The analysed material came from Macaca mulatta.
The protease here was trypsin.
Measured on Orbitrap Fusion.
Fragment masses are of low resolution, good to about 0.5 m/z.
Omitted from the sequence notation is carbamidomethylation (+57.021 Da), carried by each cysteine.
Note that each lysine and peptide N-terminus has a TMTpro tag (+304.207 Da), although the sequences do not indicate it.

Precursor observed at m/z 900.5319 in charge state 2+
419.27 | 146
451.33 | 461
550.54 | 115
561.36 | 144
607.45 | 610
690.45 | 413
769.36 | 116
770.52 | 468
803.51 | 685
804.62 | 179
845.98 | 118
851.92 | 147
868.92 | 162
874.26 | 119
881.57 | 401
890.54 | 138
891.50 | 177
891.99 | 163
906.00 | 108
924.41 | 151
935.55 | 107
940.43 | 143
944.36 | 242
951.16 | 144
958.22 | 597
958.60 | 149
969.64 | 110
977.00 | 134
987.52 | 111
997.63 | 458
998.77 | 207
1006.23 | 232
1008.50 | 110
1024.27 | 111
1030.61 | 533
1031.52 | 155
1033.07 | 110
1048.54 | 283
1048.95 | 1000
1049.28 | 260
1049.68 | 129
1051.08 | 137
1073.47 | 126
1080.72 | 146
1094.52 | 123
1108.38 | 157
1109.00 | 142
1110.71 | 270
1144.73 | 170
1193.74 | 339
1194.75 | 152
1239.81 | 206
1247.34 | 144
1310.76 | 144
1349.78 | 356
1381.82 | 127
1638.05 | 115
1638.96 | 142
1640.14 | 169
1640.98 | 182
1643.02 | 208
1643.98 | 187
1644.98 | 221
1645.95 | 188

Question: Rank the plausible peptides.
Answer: {"NAAEIVQYGVK": "99%"}

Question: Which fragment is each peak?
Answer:
419.27  b1+
451.33  y1+
550.54  y2+
561.36  b3+
607.45  y3+
690.45  b4+
770.52  y4+
803.51  b5+
804.62  b5+ isotope
881.57  y5-NH3+
891.50  p-H2O++
997.63  y6+
998.77  y6+ isotope
1030.61  b7+
1031.52  b7+ isotope
1110.71  y7+
1193.74  b8+
1194.75  b8+ isotope
1239.81  y8+
1310.76  y9+
1349.78  b10+
1381.82  y10+

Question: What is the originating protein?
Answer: Semaphorin-3C (SEMA3C, F7HNG1), residues 574 to 584 (shared; other genes: 1).